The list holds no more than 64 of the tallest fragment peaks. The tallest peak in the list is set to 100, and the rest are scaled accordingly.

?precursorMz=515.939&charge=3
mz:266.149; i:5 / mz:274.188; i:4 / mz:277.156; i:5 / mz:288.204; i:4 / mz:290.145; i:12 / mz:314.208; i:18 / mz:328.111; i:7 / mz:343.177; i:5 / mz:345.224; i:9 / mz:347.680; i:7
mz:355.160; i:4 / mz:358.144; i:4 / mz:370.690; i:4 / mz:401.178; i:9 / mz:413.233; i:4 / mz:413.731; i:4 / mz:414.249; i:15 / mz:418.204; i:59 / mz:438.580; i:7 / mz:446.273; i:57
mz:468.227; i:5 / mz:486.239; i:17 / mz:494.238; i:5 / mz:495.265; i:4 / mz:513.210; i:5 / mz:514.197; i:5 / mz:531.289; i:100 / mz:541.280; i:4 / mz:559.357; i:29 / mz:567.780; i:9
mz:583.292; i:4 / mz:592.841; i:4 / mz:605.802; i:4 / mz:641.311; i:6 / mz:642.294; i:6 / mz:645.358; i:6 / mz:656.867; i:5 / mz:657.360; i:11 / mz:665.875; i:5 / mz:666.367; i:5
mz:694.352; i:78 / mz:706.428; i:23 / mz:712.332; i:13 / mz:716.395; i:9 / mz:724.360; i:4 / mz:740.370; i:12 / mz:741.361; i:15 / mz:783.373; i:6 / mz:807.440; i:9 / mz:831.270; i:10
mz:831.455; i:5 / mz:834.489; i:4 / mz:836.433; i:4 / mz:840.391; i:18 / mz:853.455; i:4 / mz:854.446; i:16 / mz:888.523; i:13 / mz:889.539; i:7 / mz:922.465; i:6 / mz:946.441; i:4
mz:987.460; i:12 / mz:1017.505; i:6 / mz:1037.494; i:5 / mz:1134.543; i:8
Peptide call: KPMEPEQFITAVR (very high, 99%)
Mods: none
Elemental formula: C69H112N18O20S
Theoretical neutral mass: 1544.8021 Da
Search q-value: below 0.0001
Neutral mass: 1544.795 Da
Assignments: 274.188 = y2 +VR; 345.224 = y3 +A; 446.273 = y4 +T; 559.357 = y5 +I; 706.428 = y6 +F; 834.489 = y7 +Q; 486.239 = b4; 583.292 = b5 +P; 712.332 = b6 +E; 840.391 = b7 +Q; 987.460 = b8 +F; 494.238 = b8²⁺; 468.227 = b4-H2O; 355.160 = PEQ internal; 358.144 = PME internal

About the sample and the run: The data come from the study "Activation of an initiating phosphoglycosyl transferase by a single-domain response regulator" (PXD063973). Species sampled: Myxococcus xanthus DK 1622. The study asks how the phosphorylated single-domain response regulator EpsW activates exopolysaccharide biosynthesis in Myxococcus xanthus. It compares whole-cell proteomes of an epsW deletion mutant and wild type, and uses MiniTurbo proximity labelling (mTurbo-EpsW versus an sfGFP-mTurbo control) in wild type, difE and difD difG mutant backgrounds to find EpsW interaction partners. Enzyme used for proteolysis: trypsin. Instrument: Orbitrap Exploris 480 (fragmentation by HCD).